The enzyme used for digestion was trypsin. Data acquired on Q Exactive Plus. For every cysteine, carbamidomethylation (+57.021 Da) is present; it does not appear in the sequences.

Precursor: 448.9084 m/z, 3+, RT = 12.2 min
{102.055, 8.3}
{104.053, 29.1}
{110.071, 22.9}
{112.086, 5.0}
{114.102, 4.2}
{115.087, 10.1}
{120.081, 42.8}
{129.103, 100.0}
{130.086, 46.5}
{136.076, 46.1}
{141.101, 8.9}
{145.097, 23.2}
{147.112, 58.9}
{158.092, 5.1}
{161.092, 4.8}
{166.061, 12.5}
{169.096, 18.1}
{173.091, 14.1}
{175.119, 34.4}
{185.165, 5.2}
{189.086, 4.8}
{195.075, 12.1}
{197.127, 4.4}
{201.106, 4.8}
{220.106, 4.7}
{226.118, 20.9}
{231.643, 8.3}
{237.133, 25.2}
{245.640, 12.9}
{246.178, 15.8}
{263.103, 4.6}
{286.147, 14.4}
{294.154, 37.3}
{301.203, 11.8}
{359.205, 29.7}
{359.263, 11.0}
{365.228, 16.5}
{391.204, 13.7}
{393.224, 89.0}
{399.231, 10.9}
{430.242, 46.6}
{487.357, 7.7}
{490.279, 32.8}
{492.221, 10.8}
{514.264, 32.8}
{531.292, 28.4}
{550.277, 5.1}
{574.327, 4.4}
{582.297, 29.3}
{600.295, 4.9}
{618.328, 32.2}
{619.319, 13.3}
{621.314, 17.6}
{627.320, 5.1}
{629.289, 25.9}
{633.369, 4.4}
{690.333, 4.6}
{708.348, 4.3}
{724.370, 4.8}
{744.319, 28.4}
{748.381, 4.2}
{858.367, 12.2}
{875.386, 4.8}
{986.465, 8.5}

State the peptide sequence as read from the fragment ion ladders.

The neutral mass is 1343.703 Da for the 3+ precursor at m/z 448.9084.

y series, C-terminal residue first, counted from water plus a proton (19.018):
y1 147.112: +128.094 = K
y2 246.178: +99.066 = V
y3 359.263: +113.085 = L/I
y4 487.357: +128.094 = K
Beyond the last y ion, up to the whole peptide (MH+): 857.35 = an unassigned stretch

b series, read from the N-terminus, starting from a proton (1.007):
b2 286.147: +285.140 = possibly E + R, or V + W
b3 399.231: +113.084 = L/I
b4 514.264: +115.033 = D
b5 629.289: +115.025 = D
b6 744.319: +115.030 = D
b7 858.367: +114.048 = N
b8 986.465: +128.098 = K
Last b -> MH+ - H2O (whole peptide): 340.24 = an unassigned stretch

Result: <285.140>LDDDNKLVK, incomplete where a mass is shown. I and L are not distinguished.

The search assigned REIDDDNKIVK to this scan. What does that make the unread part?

RE accounts for the 285.140 gap (calc. 285.144).
Total: 1343.704 Da calculated, 1343.703 Da from the precursor.

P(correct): 99%
Labelled peaks: 102.06 [imm(E)]; 112.09 [imm(R-NH3)]; 129.10 [y1-H2O+]; 130.09 [y1-NH3+]; 147.11 [y1+]; 246.18 [y2+]; 286.15 [b2+]; 301.20 [y5++]; 359.26 [y3+]; 399.23 [b3+]; 487.36 [y4+]; 514.26 [b4+]; 550.28 [b9++]; 629.29 [b5+]; 744.32 [b6+]; 858.37 [b7+]; 986.47 [b8+]